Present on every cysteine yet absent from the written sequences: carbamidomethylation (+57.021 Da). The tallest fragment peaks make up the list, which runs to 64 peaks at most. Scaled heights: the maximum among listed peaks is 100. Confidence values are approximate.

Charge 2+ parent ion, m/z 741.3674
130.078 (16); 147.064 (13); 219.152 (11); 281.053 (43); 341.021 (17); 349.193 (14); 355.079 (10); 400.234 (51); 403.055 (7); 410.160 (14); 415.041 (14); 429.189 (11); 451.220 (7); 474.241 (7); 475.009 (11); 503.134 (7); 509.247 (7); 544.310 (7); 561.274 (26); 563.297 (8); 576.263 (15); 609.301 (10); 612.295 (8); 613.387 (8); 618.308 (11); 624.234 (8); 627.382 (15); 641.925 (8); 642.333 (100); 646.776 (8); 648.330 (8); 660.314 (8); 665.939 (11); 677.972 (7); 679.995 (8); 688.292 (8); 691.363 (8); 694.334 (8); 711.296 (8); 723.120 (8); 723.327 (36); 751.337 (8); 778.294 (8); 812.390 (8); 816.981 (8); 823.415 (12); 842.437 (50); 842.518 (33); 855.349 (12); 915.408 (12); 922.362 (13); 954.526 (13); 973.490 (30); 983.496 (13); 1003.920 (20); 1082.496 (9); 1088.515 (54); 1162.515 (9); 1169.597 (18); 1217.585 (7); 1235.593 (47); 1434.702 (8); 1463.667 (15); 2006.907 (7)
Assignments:
mz,ion
400.234,y4
642.333,y7
842.437,y9
973.490,y10
1088.515,y11
1235.593,y12
509.247,b4
1082.496,b10
1217.585,y12-H2O
609.301,y12-H2O++
723.327,b6-H2O
1162.515,b11-NH3
219.152,a2
Shortlist:
1) VFFDMTVGGQPAGR, probability 90%
Modified residues: none | Elemental formula: C66H100N18O19S | Theoretical neutral mass: 1480.7133 Da | Precursor error: +4.7 ppm | Explained intensity: 41% | From protein: Peptidyl-prolyl cis-trans isomerase (LOC107945048, A0A1U8N910) | Location: 7-20 | Taxon: Gossypium hirsutum

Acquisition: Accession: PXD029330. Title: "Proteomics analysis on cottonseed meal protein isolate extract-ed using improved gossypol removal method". Sample from Gossypium hirsutum. The study developed an alkaline extraction with an acidified ethanol gossypol-removal step to make a cottonseed meal protein isolate fit for human food. Label-free shotgun proteomics compared the isolate before and after gossypol removal, with three biological replicates each. Digestibility fractions from an in vitro pepsin and trypsin/chymotrypsin assay were also profiled. Conditions of this sample: material: cottonseed meal protein isolate; treatment: gossypol removal (phosphoric acid in ethanol). The digest was prepared with trypsin. Mass spectrometer: TripleTOF 6600.